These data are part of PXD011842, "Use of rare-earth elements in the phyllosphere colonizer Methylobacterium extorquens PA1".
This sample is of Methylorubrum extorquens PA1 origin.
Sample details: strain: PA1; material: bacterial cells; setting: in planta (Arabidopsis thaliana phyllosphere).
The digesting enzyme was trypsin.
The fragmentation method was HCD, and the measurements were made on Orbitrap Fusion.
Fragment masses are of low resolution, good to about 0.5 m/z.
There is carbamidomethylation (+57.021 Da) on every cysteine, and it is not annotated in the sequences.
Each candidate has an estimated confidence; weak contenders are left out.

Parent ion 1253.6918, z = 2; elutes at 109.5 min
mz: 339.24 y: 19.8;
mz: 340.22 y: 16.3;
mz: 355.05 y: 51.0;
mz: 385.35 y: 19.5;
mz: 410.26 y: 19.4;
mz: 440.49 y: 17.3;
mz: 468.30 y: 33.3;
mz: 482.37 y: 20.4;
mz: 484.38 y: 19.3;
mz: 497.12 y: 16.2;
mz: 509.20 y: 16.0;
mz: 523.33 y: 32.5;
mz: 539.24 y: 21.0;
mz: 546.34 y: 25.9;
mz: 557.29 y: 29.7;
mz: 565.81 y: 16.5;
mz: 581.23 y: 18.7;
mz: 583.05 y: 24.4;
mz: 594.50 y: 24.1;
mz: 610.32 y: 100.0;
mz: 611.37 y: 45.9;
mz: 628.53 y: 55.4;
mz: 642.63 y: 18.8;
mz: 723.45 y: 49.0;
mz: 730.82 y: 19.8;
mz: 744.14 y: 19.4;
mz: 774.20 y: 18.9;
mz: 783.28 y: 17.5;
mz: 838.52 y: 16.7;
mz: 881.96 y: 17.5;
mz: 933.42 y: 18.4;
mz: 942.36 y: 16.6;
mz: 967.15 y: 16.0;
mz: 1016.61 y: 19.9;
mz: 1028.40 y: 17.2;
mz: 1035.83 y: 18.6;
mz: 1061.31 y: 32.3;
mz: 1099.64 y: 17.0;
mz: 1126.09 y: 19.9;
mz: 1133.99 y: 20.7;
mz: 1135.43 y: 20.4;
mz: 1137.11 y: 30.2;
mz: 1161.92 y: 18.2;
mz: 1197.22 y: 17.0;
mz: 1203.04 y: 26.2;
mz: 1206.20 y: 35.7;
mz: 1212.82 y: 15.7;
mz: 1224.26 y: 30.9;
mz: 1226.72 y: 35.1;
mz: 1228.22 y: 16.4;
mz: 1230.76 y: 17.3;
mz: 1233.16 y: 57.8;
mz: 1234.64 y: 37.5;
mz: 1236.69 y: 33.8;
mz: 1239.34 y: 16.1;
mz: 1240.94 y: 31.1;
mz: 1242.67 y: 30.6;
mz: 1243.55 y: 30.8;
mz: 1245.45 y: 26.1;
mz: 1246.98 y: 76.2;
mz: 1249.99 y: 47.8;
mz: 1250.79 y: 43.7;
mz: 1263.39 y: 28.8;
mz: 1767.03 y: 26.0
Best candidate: AAETIAAIPELAEAPLVGAFWPIR
Estimated confidence: 50%
Other contenders: something else, probability 50%
Measured neutral mass: 2505.369 Da
Peak labels: 385.35 = y3 | 1226.72 = y11 | 557.29 = b6 | 628.53 = b7 | 838.52 = b9 | 355.05 = b4-H2O | 468.30 = b5-H2O | 539.24 = b6-H2O | 610.32 = b7-H2O | 723.45 = b8-H2O | 611.37 = b7-H2O+i